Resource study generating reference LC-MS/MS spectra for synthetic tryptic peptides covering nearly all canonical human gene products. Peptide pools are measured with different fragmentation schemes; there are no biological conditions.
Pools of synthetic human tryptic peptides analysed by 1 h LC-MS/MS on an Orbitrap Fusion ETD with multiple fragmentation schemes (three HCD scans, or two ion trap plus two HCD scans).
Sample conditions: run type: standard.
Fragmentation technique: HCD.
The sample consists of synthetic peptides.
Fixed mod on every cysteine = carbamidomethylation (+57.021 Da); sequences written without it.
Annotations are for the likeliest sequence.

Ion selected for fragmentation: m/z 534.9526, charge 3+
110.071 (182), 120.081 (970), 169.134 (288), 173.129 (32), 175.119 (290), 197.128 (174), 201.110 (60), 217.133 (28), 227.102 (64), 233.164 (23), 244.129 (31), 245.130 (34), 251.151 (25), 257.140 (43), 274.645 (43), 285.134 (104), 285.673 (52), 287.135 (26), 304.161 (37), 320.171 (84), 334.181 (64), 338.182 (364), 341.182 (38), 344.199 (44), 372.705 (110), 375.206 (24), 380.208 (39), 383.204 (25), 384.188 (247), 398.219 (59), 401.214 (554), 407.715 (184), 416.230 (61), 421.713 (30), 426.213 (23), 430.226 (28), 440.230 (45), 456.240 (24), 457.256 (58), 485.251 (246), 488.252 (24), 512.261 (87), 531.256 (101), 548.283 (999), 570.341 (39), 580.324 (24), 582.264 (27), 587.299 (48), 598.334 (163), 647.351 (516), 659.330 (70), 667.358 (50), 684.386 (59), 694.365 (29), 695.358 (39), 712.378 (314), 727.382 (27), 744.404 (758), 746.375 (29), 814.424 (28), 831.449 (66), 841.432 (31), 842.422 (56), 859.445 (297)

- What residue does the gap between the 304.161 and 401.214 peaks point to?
  Measured gap 97.053 versus residue mass 97.053: a match to proline (P).

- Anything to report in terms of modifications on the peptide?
  No, nothing to report.

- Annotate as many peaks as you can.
  175.119	y1 +R
304.161	y2 +E
401.214	y3 +P
201.110	y3^2
548.283	y4 +F
274.645	y4^2
647.351	y5 +V
744.404	y6 +P
372.705	y6^2
338.182	b3 +SLH
485.251	b4 +F
598.334	b5 +L
712.378	b6 +N
859.445	b7 +F
430.226	b7^2
287.135	y2-NH3
383.204	y3-H2O
384.188	y3-NH3
531.256	y4-NH3
727.382	y6-NH3
320.171	b3-H2O
580.324	b5-H2O
694.365	b6-H2O
841.432	b7-H2O
842.422	b7-NH3
421.713	b7-NH3^2
173.129	a2
457.256	a4
570.341	a5
684.386	a6
831.449	a7
169.134	int PV-CO
197.128	int PV
217.133	int FP-CO
227.102	int PE
245.130	int FP
251.151	int LH
257.140	int HF-CO
285.134	int HF
344.199	int FPV
375.206	int FLN
398.219	int LHF
512.261	int HFLN
110.071	Imm-H
120.081	Imm-F

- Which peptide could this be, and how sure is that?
  SLHFLNFPVFPER (99%)

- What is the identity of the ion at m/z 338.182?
  The annotation at m/z 338.182 is b3, which stands for the first 3 residues (SLH), charge 1+.